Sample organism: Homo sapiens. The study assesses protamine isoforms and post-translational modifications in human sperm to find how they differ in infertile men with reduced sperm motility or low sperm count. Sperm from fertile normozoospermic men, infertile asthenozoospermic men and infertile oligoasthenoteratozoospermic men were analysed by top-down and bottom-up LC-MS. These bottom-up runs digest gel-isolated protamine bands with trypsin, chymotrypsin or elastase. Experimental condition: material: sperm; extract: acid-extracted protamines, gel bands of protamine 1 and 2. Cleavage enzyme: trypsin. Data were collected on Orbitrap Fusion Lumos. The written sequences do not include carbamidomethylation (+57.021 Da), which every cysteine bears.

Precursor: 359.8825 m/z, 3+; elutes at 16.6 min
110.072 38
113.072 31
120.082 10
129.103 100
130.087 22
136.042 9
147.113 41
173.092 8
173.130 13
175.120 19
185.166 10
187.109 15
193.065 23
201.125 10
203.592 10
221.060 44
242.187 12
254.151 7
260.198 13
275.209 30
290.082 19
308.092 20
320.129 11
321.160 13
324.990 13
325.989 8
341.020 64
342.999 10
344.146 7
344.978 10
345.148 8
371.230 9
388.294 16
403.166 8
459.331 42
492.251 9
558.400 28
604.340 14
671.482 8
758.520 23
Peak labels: 147.113 = y1 +K, 275.209 = y2 +K, 388.294 = y3 +L, 459.331 = y4 +A, 558.400 = y5 +V, 671.482 = y6 +L, 758.520 = y7 +S, 320.129 = b3 +VGM[Dioxidation], 130.087 = y1-NH3, 129.103 = a2, 290.082 = int. GM[Dioxidation]S-H2O, 308.092 = int. GM[Dioxidation]S, 371.230 = int. SLVA
Top candidate: VGM[Dioxidation]SLVALKK
Certainty: high, 90%
Mass error: -0.6 ppm
Explained intensity: 46%
Protein match: Histone H1t (H1-6, P22492)
Location: 59-68
Organism: Homo sapiens
Precursor neutral mass: 1076.626 Da
Residues the ladder does not order: V1-M3